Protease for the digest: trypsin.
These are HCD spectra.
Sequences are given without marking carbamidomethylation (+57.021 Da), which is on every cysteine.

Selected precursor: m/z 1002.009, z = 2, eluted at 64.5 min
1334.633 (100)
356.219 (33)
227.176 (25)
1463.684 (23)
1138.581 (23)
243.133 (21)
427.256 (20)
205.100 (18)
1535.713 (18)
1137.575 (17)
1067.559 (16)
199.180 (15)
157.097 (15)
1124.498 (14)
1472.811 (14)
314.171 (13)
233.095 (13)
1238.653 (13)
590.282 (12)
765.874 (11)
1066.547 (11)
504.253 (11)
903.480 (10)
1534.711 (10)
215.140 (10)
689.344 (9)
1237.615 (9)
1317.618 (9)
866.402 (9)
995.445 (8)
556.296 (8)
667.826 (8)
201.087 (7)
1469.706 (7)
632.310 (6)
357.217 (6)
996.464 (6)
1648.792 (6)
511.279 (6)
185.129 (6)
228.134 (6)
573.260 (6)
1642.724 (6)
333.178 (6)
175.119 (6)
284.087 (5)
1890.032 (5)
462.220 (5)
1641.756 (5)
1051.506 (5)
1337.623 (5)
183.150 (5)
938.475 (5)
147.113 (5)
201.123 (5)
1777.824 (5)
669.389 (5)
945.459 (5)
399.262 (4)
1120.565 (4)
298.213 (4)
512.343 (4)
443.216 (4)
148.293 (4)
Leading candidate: ILELAEPIEESFQGGSAGR (almost certain)
Explained intensity: 48%; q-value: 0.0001; Measured neutral mass: 2002.003 Da
Peak annotations: y1 175.119 | y6 504.253 | y7 632.310 | y9 866.402 | y10 995.445 | y11 1124.498 | y13 1334.633 | y13++ 667.826 | y14 1463.684 | y15 1534.711 | y18++ 945.459 | b2 227.176 | b3 356.219 | b6 669.389 | y13-NH3 1317.618 | a2 199.180 | int ELA 314.171 | int LELA 427.256 | int ELAE 443.216 | y15 M+1 1535.713